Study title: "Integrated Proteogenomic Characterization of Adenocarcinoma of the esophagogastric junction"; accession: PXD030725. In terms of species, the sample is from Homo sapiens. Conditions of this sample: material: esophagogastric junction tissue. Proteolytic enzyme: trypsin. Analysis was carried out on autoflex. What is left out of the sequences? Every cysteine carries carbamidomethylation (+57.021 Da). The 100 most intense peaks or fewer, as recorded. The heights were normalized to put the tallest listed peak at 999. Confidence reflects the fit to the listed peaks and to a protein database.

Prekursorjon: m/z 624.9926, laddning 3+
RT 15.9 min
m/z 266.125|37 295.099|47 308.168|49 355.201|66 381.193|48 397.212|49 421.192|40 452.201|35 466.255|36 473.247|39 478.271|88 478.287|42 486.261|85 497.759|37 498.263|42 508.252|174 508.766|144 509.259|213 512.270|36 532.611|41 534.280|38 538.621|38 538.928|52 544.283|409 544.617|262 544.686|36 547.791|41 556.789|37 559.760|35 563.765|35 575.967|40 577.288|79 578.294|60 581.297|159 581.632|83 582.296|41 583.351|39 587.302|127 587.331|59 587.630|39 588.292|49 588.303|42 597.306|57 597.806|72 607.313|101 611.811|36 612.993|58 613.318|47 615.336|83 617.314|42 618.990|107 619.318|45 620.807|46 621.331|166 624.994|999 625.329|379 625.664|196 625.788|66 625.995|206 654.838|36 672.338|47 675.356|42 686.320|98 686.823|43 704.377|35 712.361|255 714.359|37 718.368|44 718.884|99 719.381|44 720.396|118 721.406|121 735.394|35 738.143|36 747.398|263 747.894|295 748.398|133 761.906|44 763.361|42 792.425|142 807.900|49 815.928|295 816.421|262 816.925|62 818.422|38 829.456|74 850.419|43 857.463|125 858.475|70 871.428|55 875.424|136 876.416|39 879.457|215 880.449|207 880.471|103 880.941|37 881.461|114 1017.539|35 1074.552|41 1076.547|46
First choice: IEHGALVHHSGTITCLK
Reliability: 99%
Intensity explained: 55% | Protein's organism: Homo sapiens | Residues the ladder does not order: T12-K17
What each peak is: 266.125 int HGA; 497.759 b9^2; 498.263 b9^2 isotope; 508.252 b5; 508.766 y9^2; 544.283 y15^3; 544.617 y15^3 isotope; 577.288 y10^2; 587.302 y16^3; 618.990 parent-H2O^3; 621.331 b6; 624.994 parent^3; 625.329 parent^3 isotope; 625.664 parent^3 2nd isotope; 625.995 parent^3 3rd isotope; 718.368 y6-NH3; 718.884 y13^2; 719.381 y13^2 isotope; 720.396 b7; 735.394 y6; 747.398 y14^2; 747.894 y14^2 isotope; 748.398 y14^2 2nd isotope; 792.425 y7; 815.928 y15^2; 857.463 b8; 871.428 y16-H2O^2; 879.457 y8; 880.449 y16^2